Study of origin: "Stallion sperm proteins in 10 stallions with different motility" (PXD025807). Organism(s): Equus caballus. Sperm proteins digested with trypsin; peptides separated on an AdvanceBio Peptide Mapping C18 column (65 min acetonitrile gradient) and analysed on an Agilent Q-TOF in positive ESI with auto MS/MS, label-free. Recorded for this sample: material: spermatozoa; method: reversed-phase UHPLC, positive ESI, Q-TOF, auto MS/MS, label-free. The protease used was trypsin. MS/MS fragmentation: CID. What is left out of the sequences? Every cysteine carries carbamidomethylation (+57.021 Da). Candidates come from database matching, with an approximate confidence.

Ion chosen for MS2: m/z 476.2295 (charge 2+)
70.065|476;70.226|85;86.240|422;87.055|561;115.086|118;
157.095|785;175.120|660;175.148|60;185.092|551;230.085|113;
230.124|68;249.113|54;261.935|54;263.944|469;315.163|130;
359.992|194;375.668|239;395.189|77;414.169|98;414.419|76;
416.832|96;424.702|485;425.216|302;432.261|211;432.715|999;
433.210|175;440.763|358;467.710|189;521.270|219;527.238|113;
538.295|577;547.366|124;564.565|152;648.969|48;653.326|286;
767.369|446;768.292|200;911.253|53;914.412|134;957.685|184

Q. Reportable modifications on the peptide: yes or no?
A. No, none.

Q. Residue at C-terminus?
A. Residue: arginine (R).

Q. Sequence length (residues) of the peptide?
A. 8 residues.

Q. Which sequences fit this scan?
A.
1. SPNDIYSR: high, 99%

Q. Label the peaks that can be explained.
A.
- Imm-P, 70.065
- Imm-N, 87.055
- a2+, 157.095
- y1+, 175.120
- b2+, 185.092
- y6-NH3++, 375.668
- b4+, 414.169
- y3+, 425.216
- y7++, 432.715
- parent-NH3++, 467.710
- y4-NH3+, 521.270
- b5+, 527.238
- y4+, 538.295
- y5+, 653.326
- y6+, 767.369

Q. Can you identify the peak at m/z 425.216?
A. Assignment for m/z 425.216: y3+, i.e. the last 3 residues (YSR), charge 1+.

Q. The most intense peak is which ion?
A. The peak at m/z 432.715 is y7++: the last 7 residues (PNDIYSR), charge 2+.

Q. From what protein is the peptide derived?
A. Sperm equatorial segment protein 1 (SPESP1, A0A9L0RL64), residues 62 to 69.

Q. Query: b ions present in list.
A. b2, b4 and b5.